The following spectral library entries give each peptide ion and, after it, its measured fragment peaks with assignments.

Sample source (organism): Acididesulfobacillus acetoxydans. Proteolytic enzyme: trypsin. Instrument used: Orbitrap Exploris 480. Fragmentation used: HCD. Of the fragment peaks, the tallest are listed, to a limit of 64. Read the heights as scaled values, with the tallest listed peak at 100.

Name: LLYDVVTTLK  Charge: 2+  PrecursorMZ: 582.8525
102.056	20	?
104.054	11	?
110.072	32	?
120.081	42	?
129.103	56	y1-H2O+
136.077	100	imm Y
143.120	13	?
147.114	13	y1+
171.114	10	?
175.120	23	?
185.165	42	?
186.125	12	?
187.110	9	?
187.145	10	?
197.131	11	?
199.182	60	a2+
201.125	37	?
207.115	24	?
213.162	19	?
215.141	17	?
227.178	23	b2+
235.110	18	?
244.168	12	?
267.151	12	?
272.172	9	?
292.131	12	?
347.172	11	?
361.248	10	y3+
430.245	24	?
462.297	10	y4+
463.231	13	?
488.285	17	?
510.316	21	?
548.291	10	?
558.339	17	?
561.369	12	y5+
576.317	17	?
587.309	14	?
592.353	13	?
611.108	15	?
611.357	18	?
616.368	12	?
635.859	13	?
660.393	17	?
665.355	15	?
673.871	13	?
684.363	32	?
692.743	11	?
693.080	21	?
758.918	14	?
767.415	14	?
775.459	30	y7+
804.490	10	?
831.437	16	?
856.516	36	?
857.504	14	?
921.529	16	?
933.544	16	?
938.522	66	y8+
946.463	15	?
966.497	10	?
1038.632	20	?
1051.613	11	y9+
1059.569	12	?
Confidence: firm, 99%

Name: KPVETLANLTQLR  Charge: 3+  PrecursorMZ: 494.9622
104.053	10	?
129.103	14	?
147.114	4	?
169.134	48	internal PV-CO
175.120	15	y1+
186.088	8	internal AN
197.129	6	internal PV
200.141	7	?
215.141	4	internal TL
217.138	68	?
219.136	5	?
226.157	8	b2+
233.097	6	?
244.167	51	?
245.133	18	?
259.159	4	y4++
261.091	10	?
288.205	10	y2+
325.227	5	b3+
326.173	8	internal PVE
369.179	4	?
374.176	6	?
387.191	5	?
399.236	7	y3-NH3+
413.911	7	?
414.264	4	?
416.264	38	y3+
427.225	5	?
454.267	6	b4+
472.277	5	?
473.284	6	?
498.308	7	?
500.282	6	y4-NH3+
501.306	12	?
514.325	5	?
517.312	96	y4+
537.308	12	b5-H2O+
555.317	41	b5+
571.841	6	?
611.351	4	?
612.377	4	?
614.394	15	?
615.393	16	?
620.364	14	y11-H2O++
630.396	25	y5+
631.412	6	?
640.390	8	?
650.393	7	b6-H2O+
668.402	54	b6+
711.450	4	?
725.423	7	?
726.428	11	y6-H2O+
727.417	12	y6-NH3+
729.431	6	?
739.439	33	b7+
743.435	44	?
744.438	100	y6+
755.411	4	?
798.452	16	y7-NH3+
815.480	9	y7+
836.457	5	b8-NH3+
853.483	32	b8+
874.482	17	?
875.478	44	?
Confidence: firm, 99%